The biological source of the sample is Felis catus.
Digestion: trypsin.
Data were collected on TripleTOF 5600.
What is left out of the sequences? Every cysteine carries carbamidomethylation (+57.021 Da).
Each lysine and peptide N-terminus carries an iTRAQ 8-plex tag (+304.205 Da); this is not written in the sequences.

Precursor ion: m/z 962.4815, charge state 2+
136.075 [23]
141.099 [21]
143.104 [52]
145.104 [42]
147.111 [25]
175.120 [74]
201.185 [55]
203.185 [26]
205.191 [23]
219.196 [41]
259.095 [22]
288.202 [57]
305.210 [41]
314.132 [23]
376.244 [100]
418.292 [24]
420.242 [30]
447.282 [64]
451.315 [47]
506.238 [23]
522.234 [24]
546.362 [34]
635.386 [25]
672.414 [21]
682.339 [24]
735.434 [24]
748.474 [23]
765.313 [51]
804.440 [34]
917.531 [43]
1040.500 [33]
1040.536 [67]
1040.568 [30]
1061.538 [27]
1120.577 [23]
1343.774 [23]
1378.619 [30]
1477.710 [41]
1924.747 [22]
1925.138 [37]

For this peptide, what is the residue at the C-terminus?
R, arginine.

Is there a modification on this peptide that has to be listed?
Modifications to report: none.

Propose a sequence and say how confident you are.
AAVEELLEGGESMER
Conf.: 0.99

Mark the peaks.
y1 175.120, tag ion 305.210, b1 376.244, b2 447.282, y4 522.234, b3 546.362, y7 765.313, b5 804.440, b6 917.531, y12 1378.619, y13 1477.710

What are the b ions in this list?
b1, b2, b3, b5 and b6.

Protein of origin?
C-CAP/cofactor C-like domain-containing protein (TBCC, A0ABI8AFA6), residues 99 to 113.